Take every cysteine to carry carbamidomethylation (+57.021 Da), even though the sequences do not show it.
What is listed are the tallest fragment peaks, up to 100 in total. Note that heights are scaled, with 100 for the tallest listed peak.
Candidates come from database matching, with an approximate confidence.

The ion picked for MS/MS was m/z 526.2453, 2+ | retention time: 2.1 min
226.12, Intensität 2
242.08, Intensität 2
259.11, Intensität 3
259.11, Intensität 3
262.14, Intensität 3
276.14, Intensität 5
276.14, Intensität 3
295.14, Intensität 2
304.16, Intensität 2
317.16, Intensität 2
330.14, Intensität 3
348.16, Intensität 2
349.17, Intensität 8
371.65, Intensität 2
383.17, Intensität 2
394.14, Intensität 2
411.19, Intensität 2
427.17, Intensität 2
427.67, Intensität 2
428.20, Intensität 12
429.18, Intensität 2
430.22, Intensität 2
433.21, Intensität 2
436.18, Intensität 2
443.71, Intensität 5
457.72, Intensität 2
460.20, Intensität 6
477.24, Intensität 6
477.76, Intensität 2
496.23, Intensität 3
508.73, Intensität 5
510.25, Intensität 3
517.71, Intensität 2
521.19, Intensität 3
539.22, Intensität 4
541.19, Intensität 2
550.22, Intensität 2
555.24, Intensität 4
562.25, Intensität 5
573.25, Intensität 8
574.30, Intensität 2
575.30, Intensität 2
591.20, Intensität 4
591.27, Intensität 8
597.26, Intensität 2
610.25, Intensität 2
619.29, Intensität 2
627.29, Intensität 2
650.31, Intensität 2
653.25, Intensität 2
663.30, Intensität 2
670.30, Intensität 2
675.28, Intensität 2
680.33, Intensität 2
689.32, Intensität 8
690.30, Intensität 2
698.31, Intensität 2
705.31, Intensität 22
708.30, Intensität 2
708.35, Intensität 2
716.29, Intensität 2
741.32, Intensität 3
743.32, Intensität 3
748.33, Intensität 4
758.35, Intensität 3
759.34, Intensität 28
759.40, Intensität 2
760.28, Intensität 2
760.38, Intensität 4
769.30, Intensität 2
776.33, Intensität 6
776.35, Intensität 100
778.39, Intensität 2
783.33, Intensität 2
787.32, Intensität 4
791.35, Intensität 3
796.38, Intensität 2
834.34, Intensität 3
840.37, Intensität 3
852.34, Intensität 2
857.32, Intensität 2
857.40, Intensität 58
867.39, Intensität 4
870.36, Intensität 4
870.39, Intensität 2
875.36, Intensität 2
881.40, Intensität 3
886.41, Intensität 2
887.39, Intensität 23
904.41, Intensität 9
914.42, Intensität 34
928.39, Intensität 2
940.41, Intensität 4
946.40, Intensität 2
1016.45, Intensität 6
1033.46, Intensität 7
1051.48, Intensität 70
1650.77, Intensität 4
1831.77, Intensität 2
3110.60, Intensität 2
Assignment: HGPPTEEER
Assignment confidence: 98%
Other contenders: none found
Elemental formula: C43H66N14O17; Theoretical neutral mass: 1050.4730 Da; Precursor error: +2.9 ppm; Backbone bonds with an ion: 6 of 8; Order not shown by the fragments: E8-R9
Fragment assignments: 304.16: y2; 433.21: y3; 457.72: y8++; 562.25: y4; 619.29: b6; 663.30: y5; 743.32: y6-NH3; 748.33: b7; 840.37: y7-NH3; 857.40: y7; 914.42: y8; 1051.48: prec

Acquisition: The biological material was derived from Adineta vaga. Sample conditions: material: whole animal soluble protein extract. The peptides come from proteins digested with trypsin. MS/MS acquired on timsTOF Pro.